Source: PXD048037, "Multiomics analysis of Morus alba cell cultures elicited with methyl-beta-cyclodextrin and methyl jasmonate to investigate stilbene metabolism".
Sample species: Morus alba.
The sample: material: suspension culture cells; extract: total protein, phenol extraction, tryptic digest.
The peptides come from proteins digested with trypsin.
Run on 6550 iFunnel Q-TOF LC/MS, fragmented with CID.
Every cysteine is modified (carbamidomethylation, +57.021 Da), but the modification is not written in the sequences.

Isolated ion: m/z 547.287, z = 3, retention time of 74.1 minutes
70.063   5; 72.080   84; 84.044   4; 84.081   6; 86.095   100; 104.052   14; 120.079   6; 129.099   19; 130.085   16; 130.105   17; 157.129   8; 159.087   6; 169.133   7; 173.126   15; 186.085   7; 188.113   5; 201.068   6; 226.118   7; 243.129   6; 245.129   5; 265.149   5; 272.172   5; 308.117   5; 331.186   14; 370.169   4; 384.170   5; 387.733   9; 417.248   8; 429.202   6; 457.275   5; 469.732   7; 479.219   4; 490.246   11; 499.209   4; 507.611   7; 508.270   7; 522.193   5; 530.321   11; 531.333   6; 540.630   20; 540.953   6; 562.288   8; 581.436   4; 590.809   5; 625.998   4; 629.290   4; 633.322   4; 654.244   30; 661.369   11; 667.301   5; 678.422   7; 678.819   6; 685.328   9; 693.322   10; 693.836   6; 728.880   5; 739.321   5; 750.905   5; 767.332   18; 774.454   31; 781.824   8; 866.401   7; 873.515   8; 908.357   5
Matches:
- DHTDANIVIMLVGNK (90%)
Modified residues: none; Monoisotopic mass: 1638.8399 Da; Bonds covered: 6 of 14; Residues whose order the peaks leave open: D1-N6, V12-K15
Assignments: 72.080 = imm. V | 84.081 = imm. K-NH3 | 86.095 = imm. L/I | 104.052 = imm. M | 130.085 = y1-NH3 | 186.085 = internal AN | 245.129 = internal IM | 331.186 = y6(2+) | 384.170 = b7(2+) | 387.733 = y7(2+) | 417.248 = y4 | 490.246 = b9(2+) | 522.193 = b5-H2O | 530.321 = y5 | 654.244 = b6 | 661.369 = y6 | 767.332 = b7 | 774.454 = y7 | 866.401 = b8 | 873.515 = y8